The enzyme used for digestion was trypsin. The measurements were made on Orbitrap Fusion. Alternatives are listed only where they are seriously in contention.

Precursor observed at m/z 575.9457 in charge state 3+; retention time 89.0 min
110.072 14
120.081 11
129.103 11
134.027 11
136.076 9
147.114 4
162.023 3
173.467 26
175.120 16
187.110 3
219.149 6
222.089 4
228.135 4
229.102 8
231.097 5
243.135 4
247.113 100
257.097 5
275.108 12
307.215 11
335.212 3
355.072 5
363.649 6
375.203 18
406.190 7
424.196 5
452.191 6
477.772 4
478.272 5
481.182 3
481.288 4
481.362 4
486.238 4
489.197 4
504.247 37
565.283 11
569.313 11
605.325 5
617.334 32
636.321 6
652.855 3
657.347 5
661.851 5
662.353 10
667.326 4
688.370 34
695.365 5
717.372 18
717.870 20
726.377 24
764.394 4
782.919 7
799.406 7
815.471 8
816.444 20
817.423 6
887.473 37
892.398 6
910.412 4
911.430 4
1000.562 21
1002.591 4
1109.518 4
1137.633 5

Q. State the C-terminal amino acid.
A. Arginine (R)

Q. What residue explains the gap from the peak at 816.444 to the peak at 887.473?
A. A residue mass of 71.037, that of alanine (A), matches the observed gap of 71.029.

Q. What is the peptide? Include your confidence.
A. C(cm)LENAHLAQALEAER
Match probability: 99%
Alternatives: none

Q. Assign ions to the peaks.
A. 175.120 (y(1)), 375.203 (y(3)), 504.247 (y(4)), 617.334 (y(5)), 688.370 (y(6)), 816.444 (y(7)), 887.473 (y(8)), 1000.562 (y(9)), 1137.633 (y(10)), 569.313 (y(10)^2), 661.851 (y(12)^2), 726.377 (y(13)^2), 782.919 (y(14)^2), 275.108 (b(2)), 363.649 (b(6)^2), 910.412 (b(8)), 1109.518 (b(10)), 486.238 (y(4)-H2O), 799.406 (y(7)-NH3), 652.855 (y(12)-H2O^2), 717.372 (y(13)-H2O^2), 717.870 (y(13)-NH3^2), 257.097 (b(2)-H2O), 892.398 (b(8)-H2O), 667.326 (b(12)-H2O^2), 134.027 (a(1)), 247.113 (a(2)), 243.135 (LE internal), 452.191 (ENAH internal), 110.072 (immonium H)

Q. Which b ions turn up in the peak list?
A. b2, b6, b8 and b10.

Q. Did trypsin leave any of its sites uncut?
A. There are none.